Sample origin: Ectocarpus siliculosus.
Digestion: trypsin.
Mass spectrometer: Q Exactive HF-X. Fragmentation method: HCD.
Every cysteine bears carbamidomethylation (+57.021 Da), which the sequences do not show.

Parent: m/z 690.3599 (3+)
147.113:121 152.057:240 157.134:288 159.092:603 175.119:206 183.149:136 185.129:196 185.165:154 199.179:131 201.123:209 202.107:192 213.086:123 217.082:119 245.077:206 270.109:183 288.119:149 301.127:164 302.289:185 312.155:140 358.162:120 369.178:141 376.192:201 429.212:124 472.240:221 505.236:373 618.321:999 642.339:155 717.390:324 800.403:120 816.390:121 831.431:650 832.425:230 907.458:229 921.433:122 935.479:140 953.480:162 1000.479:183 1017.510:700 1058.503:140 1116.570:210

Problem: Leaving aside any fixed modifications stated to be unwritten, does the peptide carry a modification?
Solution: None.

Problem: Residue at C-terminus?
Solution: R, arginine.

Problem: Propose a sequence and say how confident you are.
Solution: ALTDALGPDVVWNVLENSR
Assignment confidence: firm, 99%

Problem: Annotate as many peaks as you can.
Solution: 157.134: a2; 159.092: immonium W; 175.119: y1; 185.129: b2; 213.086: int. PD; 217.082: int. TD; 270.109: int. GPD; 288.119: int. TDA; 301.127: int. WN; 312.155: int. PDV; 369.178: int. GPDV; 376.192: y3; 472.240: b5; 505.236: y4; 618.321: y5; 642.339: b7; 717.390: y6; 831.431: y7; 935.479: b10-H2O; 1000.479: y8-NH3; 1017.510: y8; 1116.570: y9

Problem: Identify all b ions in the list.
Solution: b2, b5 and b7.

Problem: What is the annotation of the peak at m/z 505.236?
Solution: For m/z 505.236, the assignment is y4: the last 4 residues (ENSR), charge 1+.

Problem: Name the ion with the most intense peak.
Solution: The identity of the m/z 618.321 peak is y5: the last 5 residues (LENSR), charge 1+.

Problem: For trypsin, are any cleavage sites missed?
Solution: Missed cleavages: none.